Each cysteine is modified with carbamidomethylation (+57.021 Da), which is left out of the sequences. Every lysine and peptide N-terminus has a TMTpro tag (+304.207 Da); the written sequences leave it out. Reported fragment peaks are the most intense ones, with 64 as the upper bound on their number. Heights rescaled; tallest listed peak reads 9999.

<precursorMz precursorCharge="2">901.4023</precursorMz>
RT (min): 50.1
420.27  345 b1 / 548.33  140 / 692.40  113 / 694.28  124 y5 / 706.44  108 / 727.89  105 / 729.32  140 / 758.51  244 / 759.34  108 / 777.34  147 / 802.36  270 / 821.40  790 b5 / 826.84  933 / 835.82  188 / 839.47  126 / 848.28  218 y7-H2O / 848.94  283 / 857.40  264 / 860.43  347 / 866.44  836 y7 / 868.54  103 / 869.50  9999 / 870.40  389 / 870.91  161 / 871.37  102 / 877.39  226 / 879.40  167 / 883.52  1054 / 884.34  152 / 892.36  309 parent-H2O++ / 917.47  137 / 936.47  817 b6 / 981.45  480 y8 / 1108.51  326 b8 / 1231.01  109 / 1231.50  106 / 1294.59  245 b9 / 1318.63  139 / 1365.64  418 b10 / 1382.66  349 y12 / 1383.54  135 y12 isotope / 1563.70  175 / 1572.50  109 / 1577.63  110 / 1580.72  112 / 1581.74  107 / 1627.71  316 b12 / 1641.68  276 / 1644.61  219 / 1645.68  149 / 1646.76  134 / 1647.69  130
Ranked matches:
- DQSADDTAWAM(ox)DR, high, 99%
Modified residues: oxidation on M11; Elemental formula: C67[13C]7H113N19[15N]2O29S; Calculated mass: 1800.7909 Da; Precursor mass error: -0.5 ppm; Explained intensity: 24%; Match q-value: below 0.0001; Protein: Anthranilate phosphoribosyltransferase (trpD, A0A291Q5S6); Order taken from the database: Q2-D5, T7-A8, M11-D12

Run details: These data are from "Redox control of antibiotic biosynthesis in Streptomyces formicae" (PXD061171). The sample was prepared from Streptomyces formicae. The sample: material: whole-cell biomass; medium: SFM agar; time: 5 days growth. The proteins were cleaved with trypsin. Which instrument and fragmentation? Orbitrap Eclipse and CID. MS2 resolution: low (0.5 m/z tolerance).